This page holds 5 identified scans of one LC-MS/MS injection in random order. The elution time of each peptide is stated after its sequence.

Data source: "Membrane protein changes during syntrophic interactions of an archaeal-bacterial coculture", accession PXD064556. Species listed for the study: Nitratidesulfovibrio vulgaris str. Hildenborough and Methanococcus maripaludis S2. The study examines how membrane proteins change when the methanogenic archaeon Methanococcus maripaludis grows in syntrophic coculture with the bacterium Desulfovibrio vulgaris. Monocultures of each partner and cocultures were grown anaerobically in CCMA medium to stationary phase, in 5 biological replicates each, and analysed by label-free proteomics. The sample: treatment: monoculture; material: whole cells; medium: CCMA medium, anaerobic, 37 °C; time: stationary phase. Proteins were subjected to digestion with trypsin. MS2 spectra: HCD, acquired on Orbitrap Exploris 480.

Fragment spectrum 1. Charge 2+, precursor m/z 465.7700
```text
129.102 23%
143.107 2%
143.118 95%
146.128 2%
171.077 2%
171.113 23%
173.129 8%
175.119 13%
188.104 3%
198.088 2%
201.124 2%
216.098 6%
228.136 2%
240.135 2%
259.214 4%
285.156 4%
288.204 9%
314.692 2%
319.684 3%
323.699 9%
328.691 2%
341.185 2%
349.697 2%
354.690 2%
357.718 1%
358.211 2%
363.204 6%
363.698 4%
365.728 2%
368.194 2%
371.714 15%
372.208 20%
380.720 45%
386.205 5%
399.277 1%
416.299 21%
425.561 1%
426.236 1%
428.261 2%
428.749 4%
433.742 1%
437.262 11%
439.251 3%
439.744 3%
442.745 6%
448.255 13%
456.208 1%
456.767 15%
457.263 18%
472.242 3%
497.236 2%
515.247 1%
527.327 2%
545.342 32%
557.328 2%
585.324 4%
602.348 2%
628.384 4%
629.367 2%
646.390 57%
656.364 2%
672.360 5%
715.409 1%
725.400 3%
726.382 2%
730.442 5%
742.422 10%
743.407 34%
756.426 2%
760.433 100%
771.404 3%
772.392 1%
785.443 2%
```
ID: GLNTEKLR
Match confidence: high, 90%
Marked peaks:
* 143.12 = a2
* 171.11 = b2
* 175.12 = y1
* 188.10 = int. NT-CO
* 198.09 = int. NT-H2O
* 216.10 = int. NT
* 228.14 = int. LN
* 285.16 = b3
* 288.20 = y2
* 314.69 = y5-H2O 2+
* 323.70 = y5 2+
* 358.21 = a4
* 368.19 = b4-H2O
* 371.71 = y6-H2O 2+
* 372.21 = y6-NH3 2+
* 380.72 = y6 2+
* 386.21 = b4
* 416.30 = y3
* 428.26 = y7-H2O 2+
* 428.75 = y7-NH3 2+
* 437.26 = y7 2+
* 456.77 = precursor-H2O 2+
* 457.26 = precursor-NH3 2+
* 497.24 = b5-H2O
* 515.25 = b5
* 527.33 = y4-H2O
* 545.34 = y4
* 628.38 = y5-H2O
* 629.37 = y5-NH3
* 646.39 = y5
* 742.42 = y6-H2O
* 743.41 = y6-NH3
* 756.43 = b7
* 760.43 = y6
Elution time: 10.1 minutes

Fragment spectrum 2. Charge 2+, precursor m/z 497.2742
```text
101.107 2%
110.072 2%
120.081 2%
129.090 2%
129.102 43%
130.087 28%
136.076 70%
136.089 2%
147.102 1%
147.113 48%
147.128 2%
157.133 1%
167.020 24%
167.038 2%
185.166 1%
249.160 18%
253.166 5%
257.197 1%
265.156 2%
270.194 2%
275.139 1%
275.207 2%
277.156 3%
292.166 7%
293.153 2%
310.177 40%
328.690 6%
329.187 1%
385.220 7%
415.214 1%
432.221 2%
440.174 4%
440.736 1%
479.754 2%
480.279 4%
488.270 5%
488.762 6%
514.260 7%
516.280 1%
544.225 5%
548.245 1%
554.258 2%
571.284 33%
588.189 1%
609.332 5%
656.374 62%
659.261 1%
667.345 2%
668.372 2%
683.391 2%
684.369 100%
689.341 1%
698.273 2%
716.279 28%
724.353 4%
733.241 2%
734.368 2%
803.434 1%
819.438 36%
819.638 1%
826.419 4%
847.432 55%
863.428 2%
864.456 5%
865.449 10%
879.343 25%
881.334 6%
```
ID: LRDEGIYK
Match confidence: very high, 99%
Marked peaks:
* 101.11 = imm. K
* 129.10 = y1-H2O
* 130.09 = y1-NH3
* 136.08 = imm. Y
* 147.11 = y1
* 249.16 = int. IY-CO
* 253.17 = b2-NH3
* 270.19 = b2
* 277.16 = int. IY
* 292.17 = y2-H2O
* 293.15 = y2-NH3
* 310.18 = y2
* 385.22 = b3
* 415.21 = b7-H2O 2+
* 432.22 = y7-NH3 2+
* 480.28 = y4
* 488.27 = precursor-H2O 2+
* 488.76 = precursor-NH3 2+
* 514.26 = b4
* 554.26 = b5-NH3
* 571.28 = b5
* 609.33 = y5
* 656.37 = a6
* 667.35 = b6-NH3
* 684.37 = b6
* 724.35 = y6
* 819.44 = a7
* 847.43 = b7
* 863.43 = y7-NH3
Elution time: 10.9 minutes

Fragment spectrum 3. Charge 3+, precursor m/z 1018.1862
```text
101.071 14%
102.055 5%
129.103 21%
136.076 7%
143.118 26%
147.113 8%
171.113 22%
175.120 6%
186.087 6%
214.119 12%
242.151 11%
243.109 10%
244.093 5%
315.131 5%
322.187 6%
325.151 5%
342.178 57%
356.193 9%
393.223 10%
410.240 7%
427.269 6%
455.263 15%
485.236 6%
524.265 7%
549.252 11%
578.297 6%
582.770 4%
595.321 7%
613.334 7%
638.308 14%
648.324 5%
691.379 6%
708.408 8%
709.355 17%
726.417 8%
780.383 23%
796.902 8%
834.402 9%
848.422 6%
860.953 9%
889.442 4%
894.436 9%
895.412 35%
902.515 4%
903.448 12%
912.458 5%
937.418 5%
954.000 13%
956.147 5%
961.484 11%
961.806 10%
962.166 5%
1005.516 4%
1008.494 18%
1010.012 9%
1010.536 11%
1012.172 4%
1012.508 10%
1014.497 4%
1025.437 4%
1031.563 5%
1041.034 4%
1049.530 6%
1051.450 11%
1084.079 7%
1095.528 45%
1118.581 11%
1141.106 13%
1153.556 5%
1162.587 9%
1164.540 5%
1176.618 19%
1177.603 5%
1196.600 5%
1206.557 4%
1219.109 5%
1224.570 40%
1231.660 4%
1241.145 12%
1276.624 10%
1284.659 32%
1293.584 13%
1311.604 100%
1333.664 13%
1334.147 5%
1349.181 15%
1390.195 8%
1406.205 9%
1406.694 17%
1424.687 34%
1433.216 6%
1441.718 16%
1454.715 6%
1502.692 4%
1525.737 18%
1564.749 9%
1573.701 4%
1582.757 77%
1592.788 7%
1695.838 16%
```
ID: AVANESEANFISVKGPEIFSKWVGESEK
Match confidence: very high, 99%
Marked peaks:
* 102.06 = imm. E
* 129.10 = y1-H2O
* 143.12 = a2
* 147.11 = y1
* 171.11 = b2
* 242.15 = b3
* 315.13 = int. ANE
* 356.19 = b4
* 485.24 = b5
* 549.25 = y5
* 648.32 = y6
* 796.90 = y14 2+
* 834.40 = y7
* 860.95 = y15 2+
* 954.00 = y17 2+
* 961.48 = y26 3+
* 1010.54 = y18 2+
* 1012.17 = precursor-H2O 3+
* 1012.51 = precursor-NH3 3+
* 1049.53 = y9
* 1084.08 = y19 2+
* 1141.11 = y20 2+
* 1176.62 = y21 2+
* 1196.60 = y10
* 1241.15 = y22 2+
* 1284.66 = y23 2+
* 1349.18 = y24 2+
* 1406.21 = y25 2+
* 1433.22 = y26-NH3 2+
* 1441.72 = y26 2+
* 1592.79 = y14
Likely interfering peptide: VNQIGTLSESIDAANMAFR/2 at m/z 1019.01, with y1 175.12, b2 214.12, y2 322.19, b3 342.18, y3 393.22, b4 455.26, y4 524.27, b6 613.33, y5 638.31, b7 726.42, y7 780.38, y8 895.41, y9 1008.49, y10 1095.53, y11 1224.57, y12 1311.60, y13 1424.69, y14 1525.74, y15 1582.76, y16 1695.84
Elution time: 38.0 minutes

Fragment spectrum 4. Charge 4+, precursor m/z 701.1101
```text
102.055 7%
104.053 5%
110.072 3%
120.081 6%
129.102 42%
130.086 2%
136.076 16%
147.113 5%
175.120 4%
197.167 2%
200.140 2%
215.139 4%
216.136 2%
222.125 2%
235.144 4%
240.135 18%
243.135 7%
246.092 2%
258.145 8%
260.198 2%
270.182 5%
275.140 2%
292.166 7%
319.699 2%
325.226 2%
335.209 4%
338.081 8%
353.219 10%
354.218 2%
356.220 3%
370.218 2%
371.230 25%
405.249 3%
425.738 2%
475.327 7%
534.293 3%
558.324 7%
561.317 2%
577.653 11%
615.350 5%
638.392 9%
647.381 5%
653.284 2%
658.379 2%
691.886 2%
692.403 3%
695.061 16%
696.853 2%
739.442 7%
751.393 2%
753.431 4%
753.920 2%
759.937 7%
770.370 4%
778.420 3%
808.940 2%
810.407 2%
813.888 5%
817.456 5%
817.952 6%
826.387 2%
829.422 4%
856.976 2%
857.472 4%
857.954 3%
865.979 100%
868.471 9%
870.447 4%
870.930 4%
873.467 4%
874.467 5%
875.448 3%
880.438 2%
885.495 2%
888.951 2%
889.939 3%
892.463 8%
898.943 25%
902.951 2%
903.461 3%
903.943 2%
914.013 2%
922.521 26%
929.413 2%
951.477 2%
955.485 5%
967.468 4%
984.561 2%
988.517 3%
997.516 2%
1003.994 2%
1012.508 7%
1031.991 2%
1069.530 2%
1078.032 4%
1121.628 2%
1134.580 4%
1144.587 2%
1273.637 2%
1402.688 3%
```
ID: YKLEIMNIGLSHEEFEETYSKIK
Match confidence: very high, 99%
Marked peaks:
* 102.06 = imm. E
* 104.05 = imm. M
* 110.07 = imm. H
* 120.08 = imm. F
* 129.10 = y1-H2O
* 130.09 = y1-NH3
* 136.08 = imm. Y
* 147.11 = y1
* 240.14 = int. GLS-H2O
* 258.15 = int. GLS
* 260.20 = y2
* 275.14 = b2-NH3
* 292.17 = b2
* 319.70 = y5 2+
* 353.22 = int. KLE-H2O
* 356.22 = int. LEI
* 370.22 = y6 2+
* 371.23 = int. KLE
* 405.25 = b3
* 425.74 = y7-H2O 2+
* 475.33 = y4
* 534.29 = b4
* 638.39 = y5
* 647.38 = b5
* 696.85 = precursor-NH3 4+
* 739.44 = y6
* 770.37 = y12 2+
* 778.42 = b6
* 813.89 = y13 2+
* 829.42 = b14 2+
* 868.47 = y7
* 875.45 = b7-NH3
* 889.94 = y15-H2O 2+
* 892.46 = b7
* 898.94 = y15 2+
* 902.95 = b15 2+
* 955.49 = y16 2+
* 967.47 = b16 2+
* 988.52 = b8-NH3
* 997.52 = y8
* 1003.99 = y17-NH3 2+
* 1012.51 = y17 2+
* 1031.99 = b17 2+
* 1069.53 = y18-NH3 2+
* 1078.03 = y18 2+
* 1134.58 = y19 2+
* 1144.59 = y9
* 1273.64 = y10
* 1402.69 = y11
Elution time: 33.3 minutes

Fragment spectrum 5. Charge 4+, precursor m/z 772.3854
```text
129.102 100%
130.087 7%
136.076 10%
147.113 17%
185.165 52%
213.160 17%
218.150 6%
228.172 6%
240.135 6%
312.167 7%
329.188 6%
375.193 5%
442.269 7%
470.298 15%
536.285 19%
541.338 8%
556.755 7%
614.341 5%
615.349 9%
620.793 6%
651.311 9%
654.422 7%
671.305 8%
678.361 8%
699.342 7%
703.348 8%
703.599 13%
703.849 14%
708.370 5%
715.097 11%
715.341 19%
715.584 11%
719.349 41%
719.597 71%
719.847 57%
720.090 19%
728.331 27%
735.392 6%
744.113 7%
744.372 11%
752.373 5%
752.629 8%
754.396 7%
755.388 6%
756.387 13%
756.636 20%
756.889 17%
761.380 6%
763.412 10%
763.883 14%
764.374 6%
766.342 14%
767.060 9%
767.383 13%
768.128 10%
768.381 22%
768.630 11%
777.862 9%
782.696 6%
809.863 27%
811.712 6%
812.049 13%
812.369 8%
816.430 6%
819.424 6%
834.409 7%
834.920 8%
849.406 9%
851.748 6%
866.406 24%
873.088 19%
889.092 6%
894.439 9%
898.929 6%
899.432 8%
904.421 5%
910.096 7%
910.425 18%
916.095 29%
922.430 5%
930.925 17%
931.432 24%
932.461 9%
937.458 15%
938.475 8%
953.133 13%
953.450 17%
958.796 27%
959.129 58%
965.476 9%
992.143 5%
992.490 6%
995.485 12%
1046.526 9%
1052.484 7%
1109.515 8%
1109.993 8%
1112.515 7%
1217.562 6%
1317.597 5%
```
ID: LVKEALSKNNEELYNTQM(ox)AKDDFGNAK
Match confidence: very high, 99%
Marked peaks:
* 129.10 = y1-H2O
* 130.09 = y1-NH3
* 136.08 = imm. Y
* 147.11 = y1
* 185.17 = a2
* 213.16 = b2
* 218.15 = y2
* 442.27 = int. KEAL
* 470.30 = b4
* 536.29 = y5
* 541.34 = b5
* 556.76 = y10 2+
* 620.79 = y11 2+
* 651.31 = y6
* 654.42 = b6
* 671.31 = y12 2+
* 678.36 = b12 2+
* 719.35 = y25 4+
* 719.60 = y25 4+ 13C
* 719.85 = y25 4+ 13C2
* 728.33 = y13 2+
* 744.11 = y26 4+
* 756.39 = precursor-CH4SO 4+
* 756.64 = precursor-CH4SO 4+ 13C
* 756.89 = precursor-CH4SO 4+ 13C2
* 766.34 = y7
* 768.13 = precursor-NH3 4+
* 768.38 = precursor-NH3 4+ 13C
* 768.63 = precursor-NH3 4+ 13C2
* 777.86 = y14-CH4SO 2+
* 782.70 = y20 3+
* 809.86 = y14 2+
* 811.71 = y21 3+
* 812.05 = y21 3+ 13C
* 816.43 = b14 2+
* 834.41 = y15-CH4SO 2+
* 849.41 = y22 3+
* 866.41 = y15 2+
* 873.09 = y23 3+
* 894.44 = y8
* 898.93 = y16-CH4SO 2+
* 899.43 = y16-CH4SO 2+ 13C
* 916.10 = y24 3+
* 922.43 = y16-NH3 2+
* 930.93 = y16 2+
* 931.43 = y16 2+ 13C
* 958.80 = y25 3+
* 959.13 = y25 3+ 13C
* 965.48 = y9
* 1052.48 = y18 2+
* 1112.52 = y10
Elution time: 19.6 minutes